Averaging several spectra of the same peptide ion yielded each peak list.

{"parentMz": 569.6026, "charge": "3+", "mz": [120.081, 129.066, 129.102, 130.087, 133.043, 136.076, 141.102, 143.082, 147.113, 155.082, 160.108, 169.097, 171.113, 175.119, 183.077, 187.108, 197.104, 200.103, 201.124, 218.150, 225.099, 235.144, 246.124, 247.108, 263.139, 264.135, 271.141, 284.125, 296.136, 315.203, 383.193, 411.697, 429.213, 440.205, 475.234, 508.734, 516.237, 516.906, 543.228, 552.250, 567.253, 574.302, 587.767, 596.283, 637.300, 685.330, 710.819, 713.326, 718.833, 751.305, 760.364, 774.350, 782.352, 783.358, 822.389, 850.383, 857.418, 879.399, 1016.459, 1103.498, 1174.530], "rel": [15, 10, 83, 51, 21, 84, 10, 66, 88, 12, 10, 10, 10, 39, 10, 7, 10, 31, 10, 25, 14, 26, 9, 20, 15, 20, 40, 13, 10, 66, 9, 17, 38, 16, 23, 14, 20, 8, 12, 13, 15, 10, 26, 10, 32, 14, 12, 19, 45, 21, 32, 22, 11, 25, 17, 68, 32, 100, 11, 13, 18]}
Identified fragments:
129.102,y1-H2O
130.087,y1-NH3
133.043,C(cam) immonium
136.076,Y immonium
141.102,internal-PA-CO
143.082,b2
147.113,y1
155.082,internal-PG
169.097,internal-PA
171.113,internal-VA
197.104,internal-SH-CO
200.103,internal-AQ
201.124,y2-NH3
218.150,y2
225.099,internal-SH
235.144,internal-YV-CO
263.139,internal-YV
271.141,b3
296.136,internal-ASH
315.203,y3
440.205,y8(2+)
475.234,y4
508.734,y9(2+)
552.250,y10(2+)
567.253,b11(2+)
574.302,y5
587.767,y11(2+)
637.300,y12(2+)
718.833,y13(2+)
774.350,y14-NH3(2+)
782.352,y7
879.399,y8
1016.459,y9
1103.498,y10
1174.530,y11
Hits:
  AAQYVASHPGEVC(cam)PAK with a sodium ion in place of a proton (+21.982 Da) (unlocalised) (confidence 99%)
Protein's organism: Escherichia coli

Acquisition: Organism: Escherichia coli. Fragment ions were generated by HCD.